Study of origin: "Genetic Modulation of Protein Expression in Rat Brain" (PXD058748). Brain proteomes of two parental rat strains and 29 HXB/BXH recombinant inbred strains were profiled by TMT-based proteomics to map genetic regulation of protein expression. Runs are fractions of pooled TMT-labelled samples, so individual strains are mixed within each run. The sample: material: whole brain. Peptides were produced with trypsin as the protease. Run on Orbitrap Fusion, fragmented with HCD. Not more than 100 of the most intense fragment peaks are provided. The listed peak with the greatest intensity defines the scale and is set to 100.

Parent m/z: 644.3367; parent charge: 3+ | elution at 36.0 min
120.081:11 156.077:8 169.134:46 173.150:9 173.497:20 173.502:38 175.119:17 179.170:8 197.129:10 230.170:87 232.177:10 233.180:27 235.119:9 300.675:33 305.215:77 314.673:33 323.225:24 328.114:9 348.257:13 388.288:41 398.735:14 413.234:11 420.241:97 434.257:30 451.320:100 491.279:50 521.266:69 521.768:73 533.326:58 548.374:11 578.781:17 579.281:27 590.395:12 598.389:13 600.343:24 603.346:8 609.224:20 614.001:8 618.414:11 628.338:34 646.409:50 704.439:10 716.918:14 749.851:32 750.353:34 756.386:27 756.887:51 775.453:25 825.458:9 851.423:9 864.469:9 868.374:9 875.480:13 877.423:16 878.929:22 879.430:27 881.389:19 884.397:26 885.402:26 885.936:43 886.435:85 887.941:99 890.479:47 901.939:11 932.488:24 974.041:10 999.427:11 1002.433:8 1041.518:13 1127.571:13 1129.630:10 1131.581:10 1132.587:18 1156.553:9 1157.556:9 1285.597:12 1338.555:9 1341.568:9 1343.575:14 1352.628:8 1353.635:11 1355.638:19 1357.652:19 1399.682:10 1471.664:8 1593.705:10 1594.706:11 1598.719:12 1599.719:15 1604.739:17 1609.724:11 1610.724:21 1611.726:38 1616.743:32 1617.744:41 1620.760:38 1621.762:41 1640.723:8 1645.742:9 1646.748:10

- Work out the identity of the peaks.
  y1 = 451.320; y5 = 1041.518; y5^2+ = 521.266; y6 = 1156.553; y6^2+ = 578.781; y7 = 1285.597; y9^2+ = 756.386; b1 = 420.241; b2 = 533.326; b3 = 646.409; b4 = 775.453; b5 = 890.479; y2-17 = 590.395; y3-17 = 704.439; y4-17 = 864.469; a3 = 618.414; cleaved tag = 305.215; y5^2+ iso1 = 521.768; y6 iso1 = 1157.556

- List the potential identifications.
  {"(tmtpro)-DLLEDC(cam)C(cam)NRK(tmtpro)": "confident, 99%"}

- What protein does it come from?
  Afamin (Afm, P36953), residues 379 to 388.

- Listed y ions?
  y1, y5, y6, y7 and y9.

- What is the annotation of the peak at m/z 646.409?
  The ion observed at m/z 646.409 is b3. It represents the first 3 residues (DLL), charge 1+.